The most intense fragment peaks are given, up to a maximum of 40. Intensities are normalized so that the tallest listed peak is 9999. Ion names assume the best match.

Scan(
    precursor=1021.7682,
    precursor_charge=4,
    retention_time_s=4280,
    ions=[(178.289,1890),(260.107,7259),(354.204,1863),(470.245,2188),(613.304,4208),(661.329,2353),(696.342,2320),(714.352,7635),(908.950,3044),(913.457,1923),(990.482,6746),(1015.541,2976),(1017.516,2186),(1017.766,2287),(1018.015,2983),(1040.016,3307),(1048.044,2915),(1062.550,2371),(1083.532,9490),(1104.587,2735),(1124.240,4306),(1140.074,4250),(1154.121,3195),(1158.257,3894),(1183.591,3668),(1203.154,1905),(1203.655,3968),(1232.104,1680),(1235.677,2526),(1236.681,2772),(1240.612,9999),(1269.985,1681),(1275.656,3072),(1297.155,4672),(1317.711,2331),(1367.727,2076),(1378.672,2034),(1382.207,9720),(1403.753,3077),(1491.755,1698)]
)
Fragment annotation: y15++ at 908.950, y16++ at 990.482, y17++ at 1040.016, y18++ at 1083.532, y19++ at 1140.074, y20++ at 1183.591, y21++ at 1240.612, y22++ at 1297.155, y24++ at 1382.207, y30+++ at 1124.240, y34+++ at 1275.656, b2 at 260.107, b4 at 470.245, b5 at 613.304, b6 at 714.352, b13 at 1378.672, b14 at 1491.755, y21-NH3++ at 1232.104, b6-H2O at 696.342, precursor-NH3++++ at 1017.516, internal PIE(+14.02) at 354.204, precursor-NH3++++ iso1 at 1017.766, precursor-NH3++++ iso2 at 1018.015
Sequence: VC(+57.02)PIE(+14.02)TPEGPNIGLINSLSVYAQTNEYGFLETPYRK
Confidence: 40%
Could also be: none in contention
Measured neutral mass: 4083.044 Da

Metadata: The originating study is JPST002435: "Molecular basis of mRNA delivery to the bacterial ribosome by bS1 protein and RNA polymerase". The sample was taken from Escherichia coli. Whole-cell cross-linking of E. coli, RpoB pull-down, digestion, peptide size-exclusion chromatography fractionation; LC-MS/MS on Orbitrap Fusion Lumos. The sample: fraction: peptide SEC fraction 5. Peptides were generated by digestion with trypsin. Instrument and fragmentation method: Orbitrap Fusion Lumos, HCD.